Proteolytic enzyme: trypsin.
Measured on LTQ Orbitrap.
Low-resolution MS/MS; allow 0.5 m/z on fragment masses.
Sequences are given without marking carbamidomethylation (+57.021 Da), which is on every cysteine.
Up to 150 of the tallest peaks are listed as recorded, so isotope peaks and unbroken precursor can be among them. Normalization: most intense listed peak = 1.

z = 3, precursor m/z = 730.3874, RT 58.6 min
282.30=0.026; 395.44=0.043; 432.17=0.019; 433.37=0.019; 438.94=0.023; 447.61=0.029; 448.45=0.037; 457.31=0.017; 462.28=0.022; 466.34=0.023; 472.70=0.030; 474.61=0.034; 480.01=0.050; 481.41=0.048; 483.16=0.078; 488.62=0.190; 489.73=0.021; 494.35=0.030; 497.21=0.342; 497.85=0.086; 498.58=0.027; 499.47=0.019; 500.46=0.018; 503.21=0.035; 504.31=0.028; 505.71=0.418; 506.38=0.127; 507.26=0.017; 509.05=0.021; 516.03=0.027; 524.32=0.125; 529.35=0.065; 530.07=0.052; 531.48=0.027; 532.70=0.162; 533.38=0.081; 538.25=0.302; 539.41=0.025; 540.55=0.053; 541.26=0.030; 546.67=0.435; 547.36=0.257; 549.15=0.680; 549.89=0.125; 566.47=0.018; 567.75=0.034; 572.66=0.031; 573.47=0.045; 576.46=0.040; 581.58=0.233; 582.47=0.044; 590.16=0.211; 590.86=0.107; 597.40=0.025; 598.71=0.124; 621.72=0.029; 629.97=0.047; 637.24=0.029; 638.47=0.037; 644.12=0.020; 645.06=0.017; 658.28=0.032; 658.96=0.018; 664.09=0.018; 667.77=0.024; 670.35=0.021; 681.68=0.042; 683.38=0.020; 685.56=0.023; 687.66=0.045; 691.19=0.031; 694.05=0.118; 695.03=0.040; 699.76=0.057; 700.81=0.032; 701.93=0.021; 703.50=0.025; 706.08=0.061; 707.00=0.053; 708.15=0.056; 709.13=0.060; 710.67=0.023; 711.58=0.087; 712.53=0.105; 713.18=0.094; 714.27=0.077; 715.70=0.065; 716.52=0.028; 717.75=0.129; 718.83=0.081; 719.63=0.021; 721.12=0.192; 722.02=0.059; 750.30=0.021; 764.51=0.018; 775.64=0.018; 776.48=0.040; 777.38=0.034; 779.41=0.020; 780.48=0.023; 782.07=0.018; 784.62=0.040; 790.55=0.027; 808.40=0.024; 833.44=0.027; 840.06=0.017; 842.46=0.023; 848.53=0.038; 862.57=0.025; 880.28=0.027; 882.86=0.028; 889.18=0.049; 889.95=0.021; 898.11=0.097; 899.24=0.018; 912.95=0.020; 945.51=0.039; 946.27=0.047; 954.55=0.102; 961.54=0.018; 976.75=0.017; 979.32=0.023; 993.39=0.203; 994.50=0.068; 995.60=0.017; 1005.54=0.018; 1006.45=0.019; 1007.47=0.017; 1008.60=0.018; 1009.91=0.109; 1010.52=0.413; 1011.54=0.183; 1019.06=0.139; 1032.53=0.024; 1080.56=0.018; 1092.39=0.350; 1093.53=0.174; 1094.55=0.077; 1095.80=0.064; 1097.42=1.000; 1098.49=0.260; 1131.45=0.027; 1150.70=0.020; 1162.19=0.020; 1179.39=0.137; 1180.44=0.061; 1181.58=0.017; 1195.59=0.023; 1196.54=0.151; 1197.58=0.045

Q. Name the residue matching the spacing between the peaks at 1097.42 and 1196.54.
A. gap=99.12; residue=valine (V); residue mass=99.07

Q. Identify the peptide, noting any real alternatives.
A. LGHVVMGNNAVSPYQQVIEK(+6.02), near certain, 99%

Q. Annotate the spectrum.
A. {"1097.42": "y9", "549.15": "y9^2", "546.67": "b11^2", "505.71": "y8^2", "1010.52": "y8", "1092.39": "b11", "497.21": "b10^2", "538.25": "b11-17^2 or b11-18^2", "1098.49": "y9+i", "993.39": "b10", "1011.54": "y8+i", "1093.53": "b11+i", "1196.54": "y10", "1019.06": "b19^2", "1179.39": "b12", "506.38": "b5", "598.71": "y10^2", "1009.91": "y18^2 or b19-18^2", "954.55": "b18^2", "898.11": "b17^2", "994.50": "b10+i", "1180.44": "b12+i", "1197.58": "y10+i", "494.35": "y4", "637.24": "b6", "808.40": "b8", "750.30": "y6", "507.26": "b5+i"}